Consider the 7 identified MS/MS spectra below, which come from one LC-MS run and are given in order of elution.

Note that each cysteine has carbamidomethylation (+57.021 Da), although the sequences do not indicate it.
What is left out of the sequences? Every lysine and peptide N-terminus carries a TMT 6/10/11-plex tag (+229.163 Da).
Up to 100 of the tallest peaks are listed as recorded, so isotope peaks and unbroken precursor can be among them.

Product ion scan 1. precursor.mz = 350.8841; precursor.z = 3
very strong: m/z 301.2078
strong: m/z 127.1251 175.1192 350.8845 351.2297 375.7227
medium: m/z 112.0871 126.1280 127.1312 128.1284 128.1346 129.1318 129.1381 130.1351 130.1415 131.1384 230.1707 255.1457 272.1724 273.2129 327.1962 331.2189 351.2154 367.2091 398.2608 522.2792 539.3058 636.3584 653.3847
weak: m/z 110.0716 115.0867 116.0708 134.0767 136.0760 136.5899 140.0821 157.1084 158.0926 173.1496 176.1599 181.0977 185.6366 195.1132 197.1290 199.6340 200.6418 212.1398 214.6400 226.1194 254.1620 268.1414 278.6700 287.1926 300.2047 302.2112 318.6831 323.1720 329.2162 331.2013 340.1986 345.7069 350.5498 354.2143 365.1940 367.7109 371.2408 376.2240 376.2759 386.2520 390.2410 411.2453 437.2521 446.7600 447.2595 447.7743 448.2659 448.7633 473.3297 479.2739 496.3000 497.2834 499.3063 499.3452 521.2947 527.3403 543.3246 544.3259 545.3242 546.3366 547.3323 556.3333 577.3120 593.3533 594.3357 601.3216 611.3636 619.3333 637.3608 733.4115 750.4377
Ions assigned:
112.0871,imm. R-17
126.1280,reporter ion
127.1251,reporter ion
127.1312,reporter ion
128.1284,reporter ion
128.1346,reporter ion
129.1318,reporter ion
129.1381,reporter ion
130.1351,reporter ion
130.1415,reporter ion
131.1384,reporter ion
136.5899,y2^2
157.1084,y1-18
158.0926,y1-17
175.1192,y1
195.1132,int PP
214.6400,y3^2
226.1194,int PQ
230.1707,cleaved tag
254.1620,y2-18
255.1457,y2-17
272.1724,y2
273.2129,a1
278.6700,y4^2
301.2078,b1
302.2112,b1 iso1
318.6831,y5-17^2
323.1720,int PPQ
327.1962,y5^2
350.8845,precursor^3
351.2154,precursor^3 iso1
367.2091,y6-17^2
367.7109,y6-17^2 iso1
375.7227,y6^2
376.2240,y6^2 iso1
390.2410,b5^2
398.2608,b2
411.2453,y3-17
479.2739,int PPQR
539.3058,y4-17
556.3333,y4
636.3584,y5-17
637.3608,y5-17 iso1
653.3847,y5
733.4115,y6-17
750.4377,y6
Candidate peptides: {"APPQRPR": 0.99}
Theoretical neutral mass: 1049.6297 Da

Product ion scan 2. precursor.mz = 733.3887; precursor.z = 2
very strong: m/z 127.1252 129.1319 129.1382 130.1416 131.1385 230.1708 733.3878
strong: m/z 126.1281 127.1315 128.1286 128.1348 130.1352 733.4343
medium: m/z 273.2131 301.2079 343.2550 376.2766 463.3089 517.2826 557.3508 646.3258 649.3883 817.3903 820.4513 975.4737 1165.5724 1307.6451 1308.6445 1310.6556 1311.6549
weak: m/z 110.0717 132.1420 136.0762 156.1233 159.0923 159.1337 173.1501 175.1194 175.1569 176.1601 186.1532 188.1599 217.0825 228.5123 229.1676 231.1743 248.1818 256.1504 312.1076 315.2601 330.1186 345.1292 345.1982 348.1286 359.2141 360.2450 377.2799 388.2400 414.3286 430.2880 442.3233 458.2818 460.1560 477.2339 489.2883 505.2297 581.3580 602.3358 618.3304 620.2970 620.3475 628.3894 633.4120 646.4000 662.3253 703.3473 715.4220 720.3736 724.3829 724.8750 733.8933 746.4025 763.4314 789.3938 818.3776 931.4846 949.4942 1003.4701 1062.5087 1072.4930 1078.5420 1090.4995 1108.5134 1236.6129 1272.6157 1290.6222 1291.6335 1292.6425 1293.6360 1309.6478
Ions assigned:
126.1281,reporter ion
127.1252,reporter ion
127.1315,reporter ion
128.1286,reporter ion
128.1348,reporter ion
129.1319,reporter ion
129.1382,reporter ion
130.1352,reporter ion
130.1416,reporter ion
131.1385,reporter ion
132.1420,reporter ion iso1
159.0923,imm. W
230.1708,cleaved tag
231.1743,cleaved tag iso1
273.2131,a1
301.2079,b1
360.2450,a2
376.2766,y1
377.2799,y1 iso1
388.2400,b2
463.3089,y2
489.2883,a3
517.2826,b3
618.3304,a4
646.3258,b4
649.3883,y3
703.3473,b5
724.3829,precursor-18^2
724.8750,precursor-17^2
733.3878,precursor^2
733.8933,precursor^2 iso1
746.4025,y4-17
763.4314,y4
789.3938,a6
817.3903,b6
820.4513,y5
931.4846,y6-18
949.4942,y6
975.4737,a7
1003.4701,b7
1062.5087,a8
1072.4930,b8-18
1078.5420,y7
1090.4995,b8
1165.5724,y8
Candidate peptides: {"ASEEGNWSK": 0.99}
Theoretical neutral mass: 1464.7615 Da
From protein: Methionine--tRNA ligase, cytoplasmic (MES1, P00958)

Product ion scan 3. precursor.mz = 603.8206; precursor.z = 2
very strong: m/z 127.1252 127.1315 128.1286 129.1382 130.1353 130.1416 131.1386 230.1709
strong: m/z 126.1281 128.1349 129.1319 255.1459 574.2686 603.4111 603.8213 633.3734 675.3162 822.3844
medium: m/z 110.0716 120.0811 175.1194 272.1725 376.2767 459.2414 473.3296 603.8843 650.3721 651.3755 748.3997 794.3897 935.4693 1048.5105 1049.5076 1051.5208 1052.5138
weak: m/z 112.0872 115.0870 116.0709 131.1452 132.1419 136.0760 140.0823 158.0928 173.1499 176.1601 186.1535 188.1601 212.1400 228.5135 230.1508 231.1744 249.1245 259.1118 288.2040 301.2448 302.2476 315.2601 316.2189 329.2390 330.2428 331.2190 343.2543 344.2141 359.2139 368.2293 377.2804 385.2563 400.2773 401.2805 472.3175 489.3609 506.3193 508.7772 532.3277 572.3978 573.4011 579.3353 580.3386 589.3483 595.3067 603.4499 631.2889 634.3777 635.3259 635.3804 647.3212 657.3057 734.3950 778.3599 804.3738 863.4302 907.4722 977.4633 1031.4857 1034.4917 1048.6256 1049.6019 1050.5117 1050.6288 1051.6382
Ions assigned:
112.0872,imm. R-17
120.0811,imm. F
126.1281,reporter ion
127.1252,reporter ion
127.1315,reporter ion
128.1286,reporter ion
128.1349,reporter ion
129.1319,reporter ion
129.1382,reporter ion
130.1353,reporter ion
130.1416,reporter ion
131.1386,reporter ion
131.1452,reporter ion
132.1419,reporter ion iso1
158.0928,y1-17
175.1194,y1
230.1709,cleaved tag
231.1744,cleaved tag iso1
249.1245,int TF
255.1459,y2-17
272.1725,y2
316.2189,a1
344.2141,b1
368.2293,y3-17
385.2563,y3
459.2414,b2
532.3277,y4
574.2686,b3
595.3067,precursor-17^2
603.8213,precursor^2
633.3734,y5
634.3777,y5 iso1
635.3804,y5 iso2
647.3212,a4
657.3057,b4-18
675.3162,b4
748.3997,y6
794.3897,a5
804.3738,b5-18
822.3844,b5
863.4302,y7
907.4722,a6
935.4693,b6
Candidate peptides: {"NDDTFLPR": 0.99}
Theoretical neutral mass: 1205.6243 Da
From protein: Protein kinase MCK1 (MCK1, P21965)

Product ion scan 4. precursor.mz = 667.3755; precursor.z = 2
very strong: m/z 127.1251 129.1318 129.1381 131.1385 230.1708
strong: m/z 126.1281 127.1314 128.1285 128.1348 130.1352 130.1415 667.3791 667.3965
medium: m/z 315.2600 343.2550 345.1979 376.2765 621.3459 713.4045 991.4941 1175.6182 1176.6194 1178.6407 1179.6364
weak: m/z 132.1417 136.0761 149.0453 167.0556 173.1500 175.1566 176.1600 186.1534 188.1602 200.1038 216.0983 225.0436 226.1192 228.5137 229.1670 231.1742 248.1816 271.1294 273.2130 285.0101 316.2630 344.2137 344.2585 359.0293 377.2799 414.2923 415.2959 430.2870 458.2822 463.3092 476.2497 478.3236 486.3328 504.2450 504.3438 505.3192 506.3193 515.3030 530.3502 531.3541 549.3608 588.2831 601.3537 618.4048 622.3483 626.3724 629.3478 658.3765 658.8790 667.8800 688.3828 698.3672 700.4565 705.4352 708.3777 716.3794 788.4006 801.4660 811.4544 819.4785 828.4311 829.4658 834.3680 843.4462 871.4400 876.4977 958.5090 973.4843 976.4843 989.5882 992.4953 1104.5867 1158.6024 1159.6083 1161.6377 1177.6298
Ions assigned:
126.1281,reporter ion
127.1251,reporter ion
127.1314,reporter ion
128.1285,reporter ion
128.1348,reporter ion
129.1318,reporter ion
129.1381,reporter ion
130.1352,reporter ion
130.1415,reporter ion
131.1385,reporter ion
132.1417,reporter ion iso1
136.0761,imm. Y
230.1708,cleaved tag
231.1742,cleaved tag iso1
315.2600,a1
316.2630,a1 iso1
343.2550,b1
344.2585,b1 iso1
376.2765,y1
377.2799,y1 iso1
463.3092,y2
478.3236,a2
506.3193,b2
621.3459,b3
622.3483,b3 iso1
626.3724,y3
658.3765,precursor-18^2
658.8790,precursor-18^2 iso1
667.3791,precursor^2
667.8800,precursor^2 iso1
708.3777,b4
713.4045,y4
828.4311,y5
843.4462,a5
871.4400,b5
973.4843,y6-18
991.4941,y6
992.4953,y6 iso1
Candidate peptides: {"IYDSYSK": 0.99}
Theoretical neutral mass: 1332.7331 Da
From protein: Asparagine--tRNA ligase, cytoplasmic (DED81, P38707)
Apparently also in the isolation window: DLGNSLEK, charge 2, m/z 667.39; its peaks: b2 458.2822, y2 505.3192, b3 515.3030, y3 618.4048, b4 629.3478, y4 705.4352, b5 716.3794, y5 819.4785, b6 829.4658, y6 876.4977, b7 958.5090, y7 989.5882

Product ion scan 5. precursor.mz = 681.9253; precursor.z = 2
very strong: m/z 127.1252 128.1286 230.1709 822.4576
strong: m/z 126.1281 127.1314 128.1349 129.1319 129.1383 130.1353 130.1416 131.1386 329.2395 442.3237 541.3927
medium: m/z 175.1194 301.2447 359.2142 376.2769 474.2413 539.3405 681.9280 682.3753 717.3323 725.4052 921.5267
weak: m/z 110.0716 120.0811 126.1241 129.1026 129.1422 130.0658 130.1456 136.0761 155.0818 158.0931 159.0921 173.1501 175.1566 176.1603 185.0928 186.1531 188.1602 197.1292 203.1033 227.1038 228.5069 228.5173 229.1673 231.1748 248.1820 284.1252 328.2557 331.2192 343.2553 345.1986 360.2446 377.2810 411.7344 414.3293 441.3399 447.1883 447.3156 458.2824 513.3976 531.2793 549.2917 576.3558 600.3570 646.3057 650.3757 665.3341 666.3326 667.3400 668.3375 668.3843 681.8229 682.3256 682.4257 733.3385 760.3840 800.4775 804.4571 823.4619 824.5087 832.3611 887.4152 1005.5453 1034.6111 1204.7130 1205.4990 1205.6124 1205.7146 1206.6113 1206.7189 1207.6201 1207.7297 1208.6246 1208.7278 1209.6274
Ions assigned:
126.1241,reporter ion
126.1281,reporter ion
127.1252,reporter ion
127.1314,reporter ion
128.1286,reporter ion
128.1349,reporter ion
129.1319,reporter ion
129.1383,reporter ion
129.1422,reporter ion
130.1353,reporter ion
130.1416,reporter ion
130.1456,reporter ion
131.1386,reporter ion
136.0761,imm. Y
155.0818,int PG
197.1292,int VP
230.1709,cleaved tag
231.1748,cleaved tag iso1
284.1252,int PGE
301.2447,a1
329.2395,b1
376.2769,y1
377.2810,y1 iso1
411.7344,y5^2
414.3293,a2
442.3237,b2
447.1883,int PGEY
513.3976,a3
539.3405,y2
541.3927,b3
650.3757,y3-18
668.3843,y3
681.9280,precursor^2
682.4257,precursor^2 iso1
725.4052,y4
822.4576,y5
823.4619,y5 iso1
824.5087,b6
921.5267,y6
1034.6111,y7
Candidate peptides: {"VIVPGEYK": 0.99}
Theoretical neutral mass: 1361.8324 Da
From protein: FACT complex subunit POB3 (POB3, Q04636)

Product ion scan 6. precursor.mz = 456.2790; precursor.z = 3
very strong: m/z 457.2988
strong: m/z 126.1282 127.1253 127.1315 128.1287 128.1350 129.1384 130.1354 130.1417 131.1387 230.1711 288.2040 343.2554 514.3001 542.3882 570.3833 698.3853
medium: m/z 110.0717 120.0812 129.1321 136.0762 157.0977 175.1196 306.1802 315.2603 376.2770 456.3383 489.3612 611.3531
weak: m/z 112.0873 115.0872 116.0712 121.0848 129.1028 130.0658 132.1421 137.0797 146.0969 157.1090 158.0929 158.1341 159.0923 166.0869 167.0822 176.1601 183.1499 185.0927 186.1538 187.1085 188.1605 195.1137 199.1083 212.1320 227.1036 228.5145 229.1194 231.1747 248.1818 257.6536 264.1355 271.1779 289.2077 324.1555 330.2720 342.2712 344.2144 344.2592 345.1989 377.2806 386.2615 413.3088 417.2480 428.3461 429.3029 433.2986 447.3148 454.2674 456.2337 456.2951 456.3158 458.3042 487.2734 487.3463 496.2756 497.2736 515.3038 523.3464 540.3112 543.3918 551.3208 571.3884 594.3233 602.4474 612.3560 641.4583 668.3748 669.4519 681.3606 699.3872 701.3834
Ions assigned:
112.0873,imm. R-17
126.1282,reporter ion
127.1253,reporter ion
127.1315,reporter ion
128.1287,reporter ion
128.1350,reporter ion
129.1321,reporter ion
129.1384,reporter ion
130.1354,reporter ion
130.1417,reporter ion
131.1387,reporter ion
132.1421,reporter ion iso1
157.0977,int SP-28
157.1090,y1-18
158.0929,y1-17
167.0822,int SP-18
175.1196,y1
185.0927,int SP
187.1085,int VS
195.1137,int PP
199.1083,int PE-28
227.1036,int PE
230.1711,cleaved tag
231.1747,cleaved tag iso1
257.6536,y4^2
271.1779,y2-17
288.2040,y2
289.2077,y2 iso1
306.1802,y5^2
315.2603,a1
324.1555,int PPE
343.2554,b1
344.2592,b1 iso1
417.2480,y3
429.3029,a2
497.2736,y4-17
514.3001,y4
515.3038,y4 iso1
542.3882,a3
543.3918,a3 iso1
570.3833,b3
571.3884,b3 iso1
594.3233,y5-17
611.3531,y5
612.3560,y5 iso1
641.4583,a4
669.4519,b4
681.3606,y6-17
698.3853,y6
699.3872,y6 iso1
Candidate peptides: {"INLVSPPELR": 0.99}
Theoretical neutral mass: 1365.8183 Da
From protein: Multifunctional protein URA2 (URA2, P07259)

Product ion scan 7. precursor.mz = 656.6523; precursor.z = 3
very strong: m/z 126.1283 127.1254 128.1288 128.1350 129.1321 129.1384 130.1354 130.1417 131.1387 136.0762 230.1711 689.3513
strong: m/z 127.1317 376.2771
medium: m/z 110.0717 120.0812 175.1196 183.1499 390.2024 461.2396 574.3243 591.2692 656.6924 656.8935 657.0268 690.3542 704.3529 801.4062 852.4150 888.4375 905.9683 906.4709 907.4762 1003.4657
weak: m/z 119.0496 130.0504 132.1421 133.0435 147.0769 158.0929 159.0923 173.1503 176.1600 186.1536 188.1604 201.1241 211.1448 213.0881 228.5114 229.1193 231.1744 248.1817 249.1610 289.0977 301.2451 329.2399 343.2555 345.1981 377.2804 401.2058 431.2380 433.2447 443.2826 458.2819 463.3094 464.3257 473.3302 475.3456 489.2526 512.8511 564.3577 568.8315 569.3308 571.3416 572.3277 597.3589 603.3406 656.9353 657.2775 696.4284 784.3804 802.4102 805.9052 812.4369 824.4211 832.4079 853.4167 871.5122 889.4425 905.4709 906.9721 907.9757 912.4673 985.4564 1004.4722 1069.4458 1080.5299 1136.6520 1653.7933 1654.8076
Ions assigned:
126.1283,reporter ion
127.1254,reporter ion
127.1317,reporter ion
128.1288,reporter ion
128.1350,reporter ion
129.1321,reporter ion
129.1384,reporter ion
130.1354,reporter ion
130.1417,reporter ion
131.1387,reporter ion
132.1421,reporter ion iso1
133.0435,imm. C(cam)
136.0762,imm. Y
158.0929,y1-17
175.1196,y1
183.1499,int PL-28
201.1241,int LD-28
211.1448,int PL
229.1193,int LD
230.1711,cleaved tag
231.1744,cleaved tag iso1
289.0977,int CQ
390.2024,b1
401.2058,y6^2
431.2380,y3
433.2447,a2
461.2396,b2
574.3243,b3
591.2692,y4
689.3513,b4
690.3542,b4 iso1
704.3529,y5
784.3804,y6-17
801.4062,y6
802.4102,y6 iso1
824.4211,a5
852.4150,b5
853.4167,b5 iso1
888.4375,y7
889.4425,y7 iso1
985.4564,y8-18
1003.4657,y8
1004.4722,y8 iso1
1080.5299,b7
Candidate peptides: {"CALDYLDSPLCQQR": 0.99}
Theoretical neutral mass: 1966.9444 Da
From protein: 1,3-beta-glucan synthase component FKS1 (FKS1, P38631)

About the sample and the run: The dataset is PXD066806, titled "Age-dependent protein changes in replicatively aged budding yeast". The sample derives from Saccharomyces cerevisiae. Conditions of this sample: strain: BY4743 (diploid); material: isolated nuclei. For digestion, trypsin was used. Data acquired on Q Exactive.